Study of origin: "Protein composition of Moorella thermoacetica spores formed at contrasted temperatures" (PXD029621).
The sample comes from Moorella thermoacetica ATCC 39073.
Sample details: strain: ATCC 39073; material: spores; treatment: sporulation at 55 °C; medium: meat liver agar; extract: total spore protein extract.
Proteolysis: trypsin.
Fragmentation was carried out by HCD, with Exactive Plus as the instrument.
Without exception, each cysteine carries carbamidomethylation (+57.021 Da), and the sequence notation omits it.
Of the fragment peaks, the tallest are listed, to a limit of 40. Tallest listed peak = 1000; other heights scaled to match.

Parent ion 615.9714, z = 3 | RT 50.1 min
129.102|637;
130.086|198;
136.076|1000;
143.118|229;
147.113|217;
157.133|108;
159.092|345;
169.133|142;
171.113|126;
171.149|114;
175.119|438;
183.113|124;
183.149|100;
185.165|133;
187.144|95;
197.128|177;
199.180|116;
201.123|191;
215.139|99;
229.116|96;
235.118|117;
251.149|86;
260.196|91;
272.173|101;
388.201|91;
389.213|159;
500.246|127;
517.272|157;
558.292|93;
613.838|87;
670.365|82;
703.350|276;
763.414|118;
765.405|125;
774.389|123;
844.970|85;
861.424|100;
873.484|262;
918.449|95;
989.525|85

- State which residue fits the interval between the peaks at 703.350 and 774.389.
  gap=71.039; residue=alanine (A); residue mass=71.037

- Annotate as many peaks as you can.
  y1+ 147.113; y3+ 389.213; y4+ 517.272; y5+ 703.350; y6+ 774.389; y7+ 861.424; y8+ 918.449; b7+ 765.405; y1-H2O+ 129.102; y1-NH3+ 130.086; y4-NH3+ 500.246; internal PH 235.118; internal HL 251.149; Y immonium 136.076; W immonium 159.092

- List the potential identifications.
  * FPHLVGNYGSAWQNQK (99%)

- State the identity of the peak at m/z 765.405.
  Identity of m/z 765.405: b7+ - the first 7 residues (FPHLVGN), charge 1+.

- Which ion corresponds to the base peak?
  Identity of m/z 136.076: Y immonium - the immonium ion of tyrosine.

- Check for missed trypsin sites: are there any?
  It has none.